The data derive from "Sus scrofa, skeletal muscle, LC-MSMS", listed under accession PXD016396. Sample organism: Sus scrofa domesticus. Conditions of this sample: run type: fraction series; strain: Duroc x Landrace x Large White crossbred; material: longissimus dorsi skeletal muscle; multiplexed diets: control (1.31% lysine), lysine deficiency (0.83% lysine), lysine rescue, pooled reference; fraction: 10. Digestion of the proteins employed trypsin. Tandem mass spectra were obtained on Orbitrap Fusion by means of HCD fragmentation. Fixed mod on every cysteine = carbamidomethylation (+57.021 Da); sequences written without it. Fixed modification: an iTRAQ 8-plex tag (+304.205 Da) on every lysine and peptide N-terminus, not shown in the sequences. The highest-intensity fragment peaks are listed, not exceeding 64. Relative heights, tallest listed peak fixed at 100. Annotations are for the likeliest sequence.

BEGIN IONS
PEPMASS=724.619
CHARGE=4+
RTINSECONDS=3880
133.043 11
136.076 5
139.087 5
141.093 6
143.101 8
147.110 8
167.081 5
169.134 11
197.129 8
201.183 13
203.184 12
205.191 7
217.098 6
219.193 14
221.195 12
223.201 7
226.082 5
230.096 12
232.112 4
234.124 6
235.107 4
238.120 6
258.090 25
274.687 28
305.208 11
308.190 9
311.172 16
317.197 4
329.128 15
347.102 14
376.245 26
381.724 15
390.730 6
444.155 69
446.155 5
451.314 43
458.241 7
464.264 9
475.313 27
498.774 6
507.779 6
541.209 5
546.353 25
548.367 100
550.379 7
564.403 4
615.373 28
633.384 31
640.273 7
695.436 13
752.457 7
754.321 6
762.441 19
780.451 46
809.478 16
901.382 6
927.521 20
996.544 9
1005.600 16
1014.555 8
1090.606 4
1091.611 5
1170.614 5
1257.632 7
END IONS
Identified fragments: 133.043 = imm C(cam) | 169.134 = internal VP-CO | 197.129 = internal VP | 230.096 = internal PC-CO | 235.107 = internal SF | 258.090 = internal PC | 274.687 = y2^2 | 311.172 = internal PVN | 329.128 = internal PCA | 347.102 = internal CAD | 376.245 = b1 | 444.155 = internal PCAD | 451.314 = y1 | 458.241 = internal PVNF | 475.313 = b2 | 541.209 = internal PCADP | 546.353 = b3 | 548.367 = y2 | 615.373 = b4-H2O | 633.384 = b4 | 640.273 = internal PCADPV | 695.436 = y3 | 752.457 = a5 | 762.441 = b5-H2O | 780.451 = b5 | 809.478 = y4 | 927.521 = b6 | 996.544 = b7-H2O | 1005.600 = y6 | 1014.555 = b7 | 1170.614 = b9-H2O
Potential peptides: {"AVASFFSSSCVPCADPVNFPK": 0.99}
Modifications: only the fixed ones | Molecular formula: C116[13C]14H199N31[15N]2O37S2 | Matched intensity: 74% | Neutral mass: 2894.447 Da